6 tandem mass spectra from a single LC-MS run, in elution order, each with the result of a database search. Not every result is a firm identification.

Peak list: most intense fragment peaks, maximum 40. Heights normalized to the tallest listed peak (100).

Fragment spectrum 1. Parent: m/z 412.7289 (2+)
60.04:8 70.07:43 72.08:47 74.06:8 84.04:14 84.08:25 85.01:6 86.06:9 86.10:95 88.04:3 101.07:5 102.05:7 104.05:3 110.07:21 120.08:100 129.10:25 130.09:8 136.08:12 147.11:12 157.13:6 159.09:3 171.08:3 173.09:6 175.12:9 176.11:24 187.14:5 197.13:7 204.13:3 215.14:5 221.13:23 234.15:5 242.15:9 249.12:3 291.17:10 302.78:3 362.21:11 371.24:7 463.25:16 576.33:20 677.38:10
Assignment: FTITAGSK, very high, 99%
Peak assignments: 60.04 imm S; 74.06 imm T; 84.08 imm K-NH3; 86.10 imm L/I; 120.08 imm F; 129.10 y1-H2O; 130.09 y1-NH3; 147.11 y1; 173.09 y4-NH3 2+; 187.14 internal-TI-CO; 197.13 internal-TI-H2O; 215.14 internal-TI; 221.13 a2; 234.15 y2; 249.12 b2; 291.17 y3; 362.21 b3; 463.25 b4; 576.33 y6; 677.38 y7

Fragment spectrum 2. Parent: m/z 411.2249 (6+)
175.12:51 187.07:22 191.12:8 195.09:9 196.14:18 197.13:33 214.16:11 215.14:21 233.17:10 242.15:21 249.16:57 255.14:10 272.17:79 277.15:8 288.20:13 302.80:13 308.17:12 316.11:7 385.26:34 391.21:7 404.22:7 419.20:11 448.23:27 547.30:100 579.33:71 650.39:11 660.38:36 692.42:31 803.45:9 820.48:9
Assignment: HRPRPYPPNVGEEIQIGHIPR, high, 90%
Peak assignments: 175.12 y1; 255.14 y2-NH3; 272.17 y2; 308.17 internal-IGH; 316.11 internal-GEE; 385.26 y3; 404.22 b6 2+; 579.33 y5; 692.42 y6; 803.45 y7-NH3; 820.48 y7

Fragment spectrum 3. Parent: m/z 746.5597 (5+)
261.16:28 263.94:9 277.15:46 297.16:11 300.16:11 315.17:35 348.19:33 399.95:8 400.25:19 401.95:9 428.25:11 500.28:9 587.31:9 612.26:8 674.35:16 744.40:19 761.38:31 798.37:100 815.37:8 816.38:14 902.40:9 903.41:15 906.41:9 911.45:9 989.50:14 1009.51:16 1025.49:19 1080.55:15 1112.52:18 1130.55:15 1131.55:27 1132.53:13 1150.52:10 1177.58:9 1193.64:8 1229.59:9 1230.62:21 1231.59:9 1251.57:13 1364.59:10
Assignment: LYAVEISDHPGEHEVGEPEFHYIAGAHGNEVLGR, low, 60% / something unlisted, low, 40%
Peak assignments: 277.15 b2; 300.16 internal-AVE; 348.19 b3; 744.40 y7; 1009.51 y10; 1080.55 y11; 1132.53 y21-NH3 2+; 1193.64 y12

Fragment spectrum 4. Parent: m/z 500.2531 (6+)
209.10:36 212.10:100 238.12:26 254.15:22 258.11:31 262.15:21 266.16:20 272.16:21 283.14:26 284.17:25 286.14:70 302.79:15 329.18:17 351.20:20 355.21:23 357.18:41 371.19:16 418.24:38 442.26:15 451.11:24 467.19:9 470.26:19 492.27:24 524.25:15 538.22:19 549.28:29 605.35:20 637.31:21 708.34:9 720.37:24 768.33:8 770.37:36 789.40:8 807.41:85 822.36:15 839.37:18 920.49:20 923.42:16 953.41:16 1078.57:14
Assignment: VADALTNAVAHVDDMPNALSALSDLHAHK, high, 90%
Peak assignments: 254.15 internal-ALS-H2O; 258.11 internal-ADA; 266.16 y2-H2O; 272.16 internal-ALS; 283.14 internal-PNA; 284.17 y2; 286.14 b3; 329.18 a4; 355.21 y3; 357.18 b4; 371.19 internal-ADAL; 442.26 a5; 467.19 internal-HVDD; 470.26 b5; 492.27 y4; 605.35 y5; 720.37 y6; 789.40 y7-H2O; 807.41 y7; 920.49 y8; 1078.57 y10

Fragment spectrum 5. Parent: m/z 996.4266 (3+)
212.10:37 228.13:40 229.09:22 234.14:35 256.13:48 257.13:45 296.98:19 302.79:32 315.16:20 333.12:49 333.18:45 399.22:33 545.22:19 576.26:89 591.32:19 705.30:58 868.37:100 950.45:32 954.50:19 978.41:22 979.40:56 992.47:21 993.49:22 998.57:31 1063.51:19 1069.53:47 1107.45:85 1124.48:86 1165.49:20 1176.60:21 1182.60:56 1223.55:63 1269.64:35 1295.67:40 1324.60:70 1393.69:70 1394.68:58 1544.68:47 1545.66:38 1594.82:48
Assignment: NSMTFSGPVEDMFGYTVQQYENEEGK, high, 90%
Peak assignments: 228.13 internal-VQ; 257.13 internal-QQ; 315.16 y3-H2O; 333.12 b3; 333.18 y3; 576.26 y5; 705.30 y6; 868.37 y7; 978.41 y8-H2O; 979.40 y8-NH3; 1107.45 y9-NH3; 1124.48 y9; 1165.49 b11; 1223.55 y10; 1324.60 y11; 1544.68 y13

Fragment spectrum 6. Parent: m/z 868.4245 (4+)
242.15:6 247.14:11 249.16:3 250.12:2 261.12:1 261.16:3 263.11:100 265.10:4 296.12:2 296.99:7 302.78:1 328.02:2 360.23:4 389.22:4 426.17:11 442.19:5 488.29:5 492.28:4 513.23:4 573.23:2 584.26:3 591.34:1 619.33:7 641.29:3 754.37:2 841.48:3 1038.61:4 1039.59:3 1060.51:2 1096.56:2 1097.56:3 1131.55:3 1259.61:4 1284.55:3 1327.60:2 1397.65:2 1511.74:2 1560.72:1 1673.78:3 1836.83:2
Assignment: VFLQMPSEQAAGLYAGQYVHSSFSGYLLYPM[Oxidation], high, 90%
Peak assignments: 242.15 internal-LQ; 247.14 b2; 261.12 internal-YP; 261.16 internal-FL; 263.11 y2; 360.23 b3; 389.22 internal-FLQ; 426.17 y3; 442.19 internal-PSEQ; 488.29 b4; 513.23 internal-PSEQA; 584.26 internal-PSEQAA; 619.33 b5; 1060.51 b9; 1131.55 b10; 1259.61 b12

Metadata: Organism of origin: Homo sapiens. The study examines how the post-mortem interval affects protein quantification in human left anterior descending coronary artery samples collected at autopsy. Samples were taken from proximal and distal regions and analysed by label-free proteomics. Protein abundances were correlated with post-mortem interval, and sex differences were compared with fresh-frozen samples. Experimental condition: material: left anterior descending coronary artery, distal segment. Digestion of the proteins employed trypsin. Mass spectrometer: Q Exactive HF. Fragmentation method: HCD.